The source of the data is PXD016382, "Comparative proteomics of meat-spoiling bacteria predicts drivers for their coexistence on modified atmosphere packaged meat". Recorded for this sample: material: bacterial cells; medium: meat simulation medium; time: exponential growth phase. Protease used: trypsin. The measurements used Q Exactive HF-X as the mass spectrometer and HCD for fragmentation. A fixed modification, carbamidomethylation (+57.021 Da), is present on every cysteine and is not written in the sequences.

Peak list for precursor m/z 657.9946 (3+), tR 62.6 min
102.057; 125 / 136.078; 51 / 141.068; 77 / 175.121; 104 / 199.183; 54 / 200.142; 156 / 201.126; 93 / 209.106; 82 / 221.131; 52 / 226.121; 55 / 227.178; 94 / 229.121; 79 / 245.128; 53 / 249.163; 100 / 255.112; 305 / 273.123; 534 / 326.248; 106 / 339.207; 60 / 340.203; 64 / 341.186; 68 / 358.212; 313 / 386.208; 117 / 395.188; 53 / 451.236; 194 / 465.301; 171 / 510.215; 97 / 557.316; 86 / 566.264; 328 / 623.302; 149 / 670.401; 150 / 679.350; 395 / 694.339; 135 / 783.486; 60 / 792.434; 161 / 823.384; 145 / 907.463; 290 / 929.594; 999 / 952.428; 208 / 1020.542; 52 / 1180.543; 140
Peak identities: y1 (175.121); y3 (451.236); y3++ (226.121); y4 (566.264); y5 (679.350); y6 (792.434); y7 (907.463); y8 (1020.542); b2 (209.106); b3 (395.188); b4 (510.215); b5 (623.302); b6 (694.339); b7 (823.384); b8 (952.428); b10 (1180.543); imm. E (102.057)
Shortlist:
1. AHWDIAEELDILDFER | 99%
PTMs: none
Molecular formula: C89H130N22O29
Calculated monoisotopic mass: 1970.9374 Da
Mass error: +12.4 ppm
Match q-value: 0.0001
Measured neutral mass: 1970.962 Da